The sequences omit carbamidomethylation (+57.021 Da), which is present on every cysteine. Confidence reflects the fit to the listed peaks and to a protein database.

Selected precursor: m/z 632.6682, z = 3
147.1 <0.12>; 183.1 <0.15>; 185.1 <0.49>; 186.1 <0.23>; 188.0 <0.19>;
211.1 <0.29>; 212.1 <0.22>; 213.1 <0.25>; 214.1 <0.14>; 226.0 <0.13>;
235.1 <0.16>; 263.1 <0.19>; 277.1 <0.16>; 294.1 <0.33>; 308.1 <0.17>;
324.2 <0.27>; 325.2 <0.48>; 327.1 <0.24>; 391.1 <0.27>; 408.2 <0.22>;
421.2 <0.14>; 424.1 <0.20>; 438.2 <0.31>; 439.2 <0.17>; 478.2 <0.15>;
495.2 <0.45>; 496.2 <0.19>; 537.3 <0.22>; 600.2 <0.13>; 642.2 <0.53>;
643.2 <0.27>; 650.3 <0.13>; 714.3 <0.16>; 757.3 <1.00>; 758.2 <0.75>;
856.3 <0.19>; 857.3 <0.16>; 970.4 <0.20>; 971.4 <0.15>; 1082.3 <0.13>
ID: LVNPLLFENVDFSNFK [0.99]
Modified residues: none
Calculated monoisotopic mass: 1894.9829 Da
Bonds covered: 13 of 15
Protein's organism: Trichodesmium erythraeum
Measured neutral mass: 1894.983 Da
Stretches of unproven order: L1-V2, F7-E8
Fragment annotation:
| m/z | ion |
|---|---|
| 147.1 | y1+ |
| 185.1 | a2+ |
| 213.1 | b2+ |
| 277.1 | y2-NH3+ |
| 294.1 | y2+ |
| 327.1 | b3+ |
| 391.1 | y3-NH3+ |
| 408.2 | y3+ |
| 424.1 | b4+ |
| 478.2 | y4-NH3+ |
| 495.2 | y4+ |
| 496.2 | y4+ isotope |
| 537.3 | b5+ |
| 642.2 | y5+ |
| 643.2 | y5+ isotope |
| 650.3 | b6+ |
| 757.3 | y6+ |
| 856.3 | y7+ |
| 970.4 | y8+ |
| 971.4 | y8+ isotope |

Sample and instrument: Sample source (organism): Trichodesmium erythraeum IMS101. Experimental condition: strain: IMS101. The enzyme used for digestion was trypsin. The mass spectrometer was Orbitrap Fusion. Expect fragment mass errors of up to 0.5 m/z.